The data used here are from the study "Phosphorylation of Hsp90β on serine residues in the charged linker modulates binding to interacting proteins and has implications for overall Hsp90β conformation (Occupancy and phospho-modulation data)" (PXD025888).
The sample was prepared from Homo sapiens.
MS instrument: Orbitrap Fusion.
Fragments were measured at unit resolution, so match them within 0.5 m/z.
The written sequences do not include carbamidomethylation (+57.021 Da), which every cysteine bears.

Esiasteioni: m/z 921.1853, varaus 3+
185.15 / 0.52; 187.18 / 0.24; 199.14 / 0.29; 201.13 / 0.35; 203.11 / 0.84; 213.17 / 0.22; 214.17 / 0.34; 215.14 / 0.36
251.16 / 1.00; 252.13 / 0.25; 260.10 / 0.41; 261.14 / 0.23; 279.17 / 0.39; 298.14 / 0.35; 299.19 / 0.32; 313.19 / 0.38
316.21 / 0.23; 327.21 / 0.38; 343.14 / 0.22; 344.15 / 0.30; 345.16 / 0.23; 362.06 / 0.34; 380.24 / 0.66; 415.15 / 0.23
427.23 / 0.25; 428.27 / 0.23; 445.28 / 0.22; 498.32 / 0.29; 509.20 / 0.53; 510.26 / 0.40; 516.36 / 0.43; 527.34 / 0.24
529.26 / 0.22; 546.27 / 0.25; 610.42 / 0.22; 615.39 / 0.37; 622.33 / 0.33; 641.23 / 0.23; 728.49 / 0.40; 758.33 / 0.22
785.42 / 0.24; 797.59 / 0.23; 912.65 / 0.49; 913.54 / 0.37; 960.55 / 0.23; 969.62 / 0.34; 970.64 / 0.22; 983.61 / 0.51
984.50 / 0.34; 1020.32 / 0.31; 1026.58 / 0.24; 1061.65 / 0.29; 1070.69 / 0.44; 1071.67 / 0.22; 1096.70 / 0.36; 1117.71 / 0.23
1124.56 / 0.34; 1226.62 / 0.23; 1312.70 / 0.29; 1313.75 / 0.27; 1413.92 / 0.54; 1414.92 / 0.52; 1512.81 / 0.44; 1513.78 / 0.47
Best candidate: FMDDITTIVNVVTSEIAALLVK[Label:13C(6)15N(2)]PQK[Label:13C(6)15N(2)] [very strong, 99%]
Elemental formula: C112[13C]12H209N25[15N]4O38S | Monoisotopic mass: 2760.5318 Da | Precursor error: +0.8 ppm | Bond coverage: 15 of 24 | Protein's organism: Homo sapiens
Annotation: 251.16 [a2]; 279.17 [b2]; 380.24 [y3]; 498.32 [y4-H2O]; 509.20 [b4]; 516.36 [y4]; 615.39 [y5]; 622.33 [b5]; 728.49 [y6]; 797.59 [y15-H2O²⁺]; 912.65 [y8]; 960.55 [y18-H2O²⁺]; 969.62 [y18²⁺]; 983.61 [y9]; 984.50 [y9 M+1]; 1020.32 [y19²⁺]; 1061.65 [y20-H2O²⁺]; 1070.69 [y20²⁺]; 1096.70 [y10]; 1312.70 [y12]; 1313.75 [y12 M+1]; 1413.92 [y13]; 1414.92 [y13 M+1]; 1512.81 [y14]; 1513.78 [y14 M+1]